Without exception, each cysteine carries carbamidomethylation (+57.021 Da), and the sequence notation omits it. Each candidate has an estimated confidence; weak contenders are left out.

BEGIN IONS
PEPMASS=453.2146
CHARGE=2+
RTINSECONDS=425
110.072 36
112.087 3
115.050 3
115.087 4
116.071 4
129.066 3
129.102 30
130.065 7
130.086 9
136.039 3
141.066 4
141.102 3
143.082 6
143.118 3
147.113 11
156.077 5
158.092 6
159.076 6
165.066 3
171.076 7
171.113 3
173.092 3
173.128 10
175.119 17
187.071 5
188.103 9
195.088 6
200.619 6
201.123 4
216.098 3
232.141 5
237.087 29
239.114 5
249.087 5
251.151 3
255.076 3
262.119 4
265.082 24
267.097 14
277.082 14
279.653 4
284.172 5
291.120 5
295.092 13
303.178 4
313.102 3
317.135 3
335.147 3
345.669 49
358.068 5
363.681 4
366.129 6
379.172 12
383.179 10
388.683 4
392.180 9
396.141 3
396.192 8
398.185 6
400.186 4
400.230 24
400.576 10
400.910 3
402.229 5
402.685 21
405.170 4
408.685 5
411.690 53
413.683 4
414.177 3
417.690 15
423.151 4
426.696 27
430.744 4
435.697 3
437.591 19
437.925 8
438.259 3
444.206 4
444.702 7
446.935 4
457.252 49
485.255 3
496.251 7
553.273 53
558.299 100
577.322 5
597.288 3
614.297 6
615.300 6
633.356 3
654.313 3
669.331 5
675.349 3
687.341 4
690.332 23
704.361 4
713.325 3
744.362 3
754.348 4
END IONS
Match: NTHGSSFR
Certainty: 99%
Modified residues: none
Theoretical neutral mass: 904.4151 Da
Neutral mass: 904.415 Da
Annotation: 110.072 imm H, 112.087 imm R-NH3, 158.092 y1-NH3, 175.119 y1, 188.103 a2, 216.098 b2, 335.147 b3-H2O, 345.669 y6²⁺, 396.192 y7²⁺, 444.206 precursor-H2O²⁺, 444.702 precursor-NH3²⁺, 496.251 y4, 553.273 y5, 690.332 y6

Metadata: The sample was taken from Phaffia rhodozyma. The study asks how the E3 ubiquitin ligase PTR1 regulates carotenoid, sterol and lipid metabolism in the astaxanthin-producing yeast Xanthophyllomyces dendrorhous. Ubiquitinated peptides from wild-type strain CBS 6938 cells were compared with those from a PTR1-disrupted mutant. The sample: strain: CBS 6938; material: cells; time: 12 h culture; extract: K-ε-GG ubiquitin remnant peptide enrichment. Cleavage enzyme: trypsin. The instrument was Q Exactive HF-X, and the fragmentation method was HCD.